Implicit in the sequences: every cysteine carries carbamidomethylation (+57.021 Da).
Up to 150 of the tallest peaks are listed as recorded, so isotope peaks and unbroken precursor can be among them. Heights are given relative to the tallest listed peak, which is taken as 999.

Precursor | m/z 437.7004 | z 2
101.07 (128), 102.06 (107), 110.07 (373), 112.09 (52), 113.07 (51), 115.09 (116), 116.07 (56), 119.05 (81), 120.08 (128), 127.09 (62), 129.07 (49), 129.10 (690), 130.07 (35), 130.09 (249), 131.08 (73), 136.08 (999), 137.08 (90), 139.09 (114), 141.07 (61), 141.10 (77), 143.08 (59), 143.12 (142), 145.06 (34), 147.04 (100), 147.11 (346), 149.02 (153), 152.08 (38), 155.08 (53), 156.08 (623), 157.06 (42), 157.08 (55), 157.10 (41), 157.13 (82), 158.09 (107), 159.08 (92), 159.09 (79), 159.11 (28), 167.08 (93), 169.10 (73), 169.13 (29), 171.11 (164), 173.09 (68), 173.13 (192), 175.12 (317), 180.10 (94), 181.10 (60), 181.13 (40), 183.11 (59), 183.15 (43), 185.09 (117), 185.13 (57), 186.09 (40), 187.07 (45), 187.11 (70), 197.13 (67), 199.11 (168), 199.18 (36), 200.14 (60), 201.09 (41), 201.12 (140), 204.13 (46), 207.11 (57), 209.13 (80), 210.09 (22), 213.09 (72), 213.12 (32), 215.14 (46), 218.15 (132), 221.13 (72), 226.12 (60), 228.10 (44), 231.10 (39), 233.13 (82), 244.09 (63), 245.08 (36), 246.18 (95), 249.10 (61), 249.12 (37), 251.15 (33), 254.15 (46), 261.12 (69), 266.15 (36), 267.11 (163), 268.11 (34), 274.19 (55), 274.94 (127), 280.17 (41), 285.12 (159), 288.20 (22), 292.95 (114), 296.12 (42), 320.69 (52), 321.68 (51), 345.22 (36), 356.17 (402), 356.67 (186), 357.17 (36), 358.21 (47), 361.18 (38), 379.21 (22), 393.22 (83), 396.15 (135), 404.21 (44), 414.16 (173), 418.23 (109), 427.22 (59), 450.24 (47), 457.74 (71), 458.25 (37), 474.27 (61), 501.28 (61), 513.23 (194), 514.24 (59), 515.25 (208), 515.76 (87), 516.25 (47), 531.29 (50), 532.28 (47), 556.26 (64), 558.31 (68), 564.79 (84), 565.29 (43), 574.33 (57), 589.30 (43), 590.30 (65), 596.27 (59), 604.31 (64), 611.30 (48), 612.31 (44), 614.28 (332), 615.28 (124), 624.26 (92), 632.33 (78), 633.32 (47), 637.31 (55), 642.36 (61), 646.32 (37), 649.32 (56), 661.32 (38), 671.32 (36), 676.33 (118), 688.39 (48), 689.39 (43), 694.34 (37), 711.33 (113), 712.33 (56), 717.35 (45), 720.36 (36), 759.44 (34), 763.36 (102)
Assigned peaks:
156.08	y(1) +H
285.12	y(2) +E
414.16	y(3) +E
513.23	y(4) +V
614.28	y(5) +T
711.33	y(6) +P
356.17	y(6)²⁺
261.12	b(2) +YP
267.11	y(2)-H2O
396.15	y(3)-H2O
596.27	y(5)-H2O
233.13	a(2)
427.22	internal-PTVE
556.26	internal-PTVEE
102.06	E immonium
110.07	H immonium
136.08	Y immonium
137.08	Y immonium M+1
157.08	y(1) M+1
268.11	y(2)-H2O M+1
356.67	y(6)²⁺ M+1
357.17	y(6)²⁺ M+2
514.24	y(4) M+1
615.28	y(5) M+1
712.33	y(6) M+1
Candidate: YPTVEEH
Certainty: very strong, 99%
PTMs: none
Chemical formula: C39H55N9O14
Precursor error: -0.7 ppm
Bond coverage: 6 of 6
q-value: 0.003

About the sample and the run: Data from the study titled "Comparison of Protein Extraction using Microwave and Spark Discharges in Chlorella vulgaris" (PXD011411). Derived from Chlorella vulgaris. Experimental condition: material: whole cells; treatment: spark discharge; extract: pellet; time: directly processed. Protease: trypsin. How were the spectra acquired? On Q Exactive, using HCD.